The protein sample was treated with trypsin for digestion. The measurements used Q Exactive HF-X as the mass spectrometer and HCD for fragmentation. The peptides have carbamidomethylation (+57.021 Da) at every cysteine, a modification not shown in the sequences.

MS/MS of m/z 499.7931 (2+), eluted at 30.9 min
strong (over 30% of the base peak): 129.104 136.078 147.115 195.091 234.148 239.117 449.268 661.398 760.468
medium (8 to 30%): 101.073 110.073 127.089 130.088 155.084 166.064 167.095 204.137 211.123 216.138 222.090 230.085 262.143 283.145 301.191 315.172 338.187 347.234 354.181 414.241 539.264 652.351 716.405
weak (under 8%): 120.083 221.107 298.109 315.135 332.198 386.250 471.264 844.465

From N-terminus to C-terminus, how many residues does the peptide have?
9 amino acid residues.

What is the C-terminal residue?
It is lysine (K).

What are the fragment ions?
- 147.115: y1 +K
- 234.148: y2 +S
- 347.234: y3 +L
- 661.398: y6 +SNI
- 760.468: y7 +V
- 449.268: y8++ +H
- 239.117: b2 +TH
- 338.187: b3 +V
- 539.264: b5 +SN
- 652.351: b6 +I
- 129.104: y1-H2O
- 130.088: y1-NH3
- 216.138: y2-H2O
- 221.107: b2-H2O
- 211.123: a2
- 315.172: internal SNI
- 414.241: internal VSNI
- 110.073: immonium H

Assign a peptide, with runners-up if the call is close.
THVSNILSK [99%]
Further peaks fit a co-eluting peptide: GPQAANVVKD/2 at m/z 499.78, with b2 155.084, y2 262.143, b3 283.145, b4 354.181, y7 716.405, y8 844.465